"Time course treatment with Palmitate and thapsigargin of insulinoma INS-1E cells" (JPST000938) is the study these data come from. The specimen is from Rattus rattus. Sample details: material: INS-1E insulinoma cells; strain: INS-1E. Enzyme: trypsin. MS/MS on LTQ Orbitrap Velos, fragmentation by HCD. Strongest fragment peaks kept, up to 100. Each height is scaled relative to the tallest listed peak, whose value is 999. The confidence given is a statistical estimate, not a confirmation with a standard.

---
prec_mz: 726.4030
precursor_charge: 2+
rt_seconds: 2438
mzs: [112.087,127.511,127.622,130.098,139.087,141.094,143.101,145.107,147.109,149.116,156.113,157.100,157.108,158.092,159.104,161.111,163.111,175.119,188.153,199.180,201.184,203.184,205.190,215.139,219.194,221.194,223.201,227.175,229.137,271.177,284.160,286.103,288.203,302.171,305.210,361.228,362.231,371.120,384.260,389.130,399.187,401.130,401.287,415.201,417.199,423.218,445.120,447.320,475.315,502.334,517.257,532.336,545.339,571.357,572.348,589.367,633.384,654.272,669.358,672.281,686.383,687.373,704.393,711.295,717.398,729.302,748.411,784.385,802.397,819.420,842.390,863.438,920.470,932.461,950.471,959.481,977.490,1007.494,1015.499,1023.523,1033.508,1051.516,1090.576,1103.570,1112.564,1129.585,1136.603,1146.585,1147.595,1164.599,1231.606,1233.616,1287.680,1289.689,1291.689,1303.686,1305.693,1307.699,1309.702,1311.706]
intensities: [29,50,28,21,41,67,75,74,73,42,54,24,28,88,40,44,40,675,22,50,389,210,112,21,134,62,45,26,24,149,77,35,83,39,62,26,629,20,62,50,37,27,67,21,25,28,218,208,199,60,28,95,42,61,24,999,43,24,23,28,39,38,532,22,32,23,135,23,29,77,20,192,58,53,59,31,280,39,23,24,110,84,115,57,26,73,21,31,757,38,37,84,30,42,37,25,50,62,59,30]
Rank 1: [+304.2054]-GLGTDDSTLIR, confident, 99%
Molecular formula: C54[13C]7H106N17[15N]O22
Theoretical neutral mass: 1450.7934 Da
Precursor mass error: -1.4 ppm
Bond coverage: 10 of 10
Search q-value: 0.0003
Order taken from the database: none
Labelled peaks: {"imm(R-17)": 112.09, "y1-18": 157.11, "y1-17": 158.09, "y1": 175.12, "int(LI-28)": 199.18, "int(TL)": 215.14, "int(LI)": 227.18, "y2-17": 271.18, "int(STL-18)": 284.16, "y2": 288.20, "int(STL)": 302.17, "intact tag": 305.21, "b1": 362.23, "y3-17": 384.26, "int(GTDD)": 389.13, "y3": 401.29, "int(DSTL)": 417.20, "a2": 447.32, "b2": 475.32, "y4": 502.33, "b3": 532.34, "y5-18": 571.36, "y5-17": 572.35, "y5": 589.37, "b4": 633.38, "y6-18": 686.38, "y6-17": 687.37, "y6": 704.39, "precursor-18^2": 717.40, "b5": 748.41, "y7-17": 802.40, "y7": 819.42, "b6": 863.44, "y8": 920.47, "b7-18": 932.46, "b7": 950.47, "y9-18": 959.48, "y9": 977.49, "a8": 1023.52, "b8-18": 1033.51, "b8": 1051.52, "y10": 1090.58, "a9": 1136.60, "b9-18": 1146.59, "b9": 1164.60}